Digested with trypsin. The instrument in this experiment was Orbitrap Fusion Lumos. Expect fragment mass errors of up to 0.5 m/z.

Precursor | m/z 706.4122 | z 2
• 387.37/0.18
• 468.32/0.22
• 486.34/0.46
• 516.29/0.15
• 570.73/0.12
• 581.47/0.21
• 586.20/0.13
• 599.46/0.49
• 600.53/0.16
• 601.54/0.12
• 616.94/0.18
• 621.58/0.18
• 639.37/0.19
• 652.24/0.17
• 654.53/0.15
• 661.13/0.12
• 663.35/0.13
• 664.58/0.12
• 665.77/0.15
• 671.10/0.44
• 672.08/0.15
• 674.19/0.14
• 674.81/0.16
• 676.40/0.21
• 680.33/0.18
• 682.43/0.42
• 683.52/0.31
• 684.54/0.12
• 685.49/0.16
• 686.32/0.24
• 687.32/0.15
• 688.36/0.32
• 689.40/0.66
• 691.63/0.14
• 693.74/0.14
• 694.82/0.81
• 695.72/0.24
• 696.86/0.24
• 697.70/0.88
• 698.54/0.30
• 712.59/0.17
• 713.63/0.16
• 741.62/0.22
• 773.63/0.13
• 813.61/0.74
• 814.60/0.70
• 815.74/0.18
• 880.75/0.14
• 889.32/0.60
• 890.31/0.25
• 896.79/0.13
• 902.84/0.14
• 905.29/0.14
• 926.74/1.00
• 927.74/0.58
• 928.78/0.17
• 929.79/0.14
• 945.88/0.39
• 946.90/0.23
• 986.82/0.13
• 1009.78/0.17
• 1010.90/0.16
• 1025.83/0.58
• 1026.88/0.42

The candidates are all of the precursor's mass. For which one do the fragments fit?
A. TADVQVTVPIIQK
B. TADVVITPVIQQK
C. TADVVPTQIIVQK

B, peptide TADVVITPVIQQK. Matching b and y ions: 4 for A, 10 for B and 6 for C.

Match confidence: high
Ions assigned: 387.37 b4; 468.32 b5-H2O; 486.34 b5; 516.29 y4; 581.47 b6-H2O; 599.46 b6; 600.53 b6 13C; 697.70 prec-H2O++; 712.59 y6; 813.61 y7; 926.74 y8; 927.74 y8 13C; 1009.78 b10; 1025.83 y9; 1026.88 y9 13C